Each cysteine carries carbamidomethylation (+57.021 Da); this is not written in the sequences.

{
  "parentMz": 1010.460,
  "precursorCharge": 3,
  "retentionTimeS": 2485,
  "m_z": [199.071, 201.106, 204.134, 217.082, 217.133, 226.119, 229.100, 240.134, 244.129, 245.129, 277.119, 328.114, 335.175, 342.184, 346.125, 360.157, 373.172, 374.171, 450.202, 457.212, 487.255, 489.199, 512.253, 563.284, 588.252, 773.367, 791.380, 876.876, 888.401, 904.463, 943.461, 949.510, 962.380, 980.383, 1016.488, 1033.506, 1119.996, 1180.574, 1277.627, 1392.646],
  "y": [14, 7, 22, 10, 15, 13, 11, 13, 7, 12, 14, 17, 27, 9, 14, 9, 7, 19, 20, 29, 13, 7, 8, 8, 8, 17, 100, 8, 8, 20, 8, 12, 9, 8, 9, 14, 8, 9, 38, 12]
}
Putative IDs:
- ESEFEDKN[Deamidated]GTLEEKDPFELPMIDMGK: 0.95
Mods: deamidation on N8; Calculated monoisotopic mass: 3028.3569 Da; Source protein: Uncharacterized protein (Fjoh_2068, A5FI74); Observed mass: 3028.358 Da; Residues the ladder does not order: E1-S2, F4-N8, G9-K14, P20-M21, G25-K26
Identified fragments:
| m/z | ion |
|---|---|
| 199.071 | b2-H2O+ |
| 201.106 | internal PM-CO |
| 204.134 | y2+ |
| 217.082 | b2+ |
| 217.133 | internal PF-CO |
| 229.100 | internal PM |
| 244.129 | internal DK |
| 245.129 | internal PF |
| 277.119 | internal EF |
| 328.114 | b3-H2O+ |
| 335.175 | y3+ |
| 342.184 | internal LPM |
| 346.125 | b3+ |
| 360.157 | internal DPF |
| 373.172 | internal EDK |
| 374.171 | internal PFE |
| 450.202 | y4+ |
| 457.212 | internal PMID |
| 487.255 | internal PFEL |
| 489.199 | internal DPFE |
| 563.284 | y5+ |
| 588.252 | internal PMIDM |
| 773.367 | y7-H2O+ |
| 791.380 | y7+ |
| 876.876 | b15++ |
| 904.463 | y8+ |
| 962.380 | b8-H2O+ |
| 980.383 | b8+ |
| 1016.488 | y9-NH3+ |
| 1033.506 | y9+ |
| 1119.996 | b19++ |
| 1180.574 | y10+ |
| 1277.627 | y11+ |
| 1392.646 | y12+ |

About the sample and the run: Sampled organism(s): Flavobacterium johnsoniae UW101. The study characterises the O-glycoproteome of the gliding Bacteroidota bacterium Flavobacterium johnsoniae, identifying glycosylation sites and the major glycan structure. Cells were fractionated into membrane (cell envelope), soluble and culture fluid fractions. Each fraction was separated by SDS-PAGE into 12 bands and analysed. Conditions of this sample: strain: UW101; extract: SDS-PAGE gel bands, trypsin digest. Digestion of the proteins employed trypsin. The peptides were measured on Orbitrap Fusion Lumos.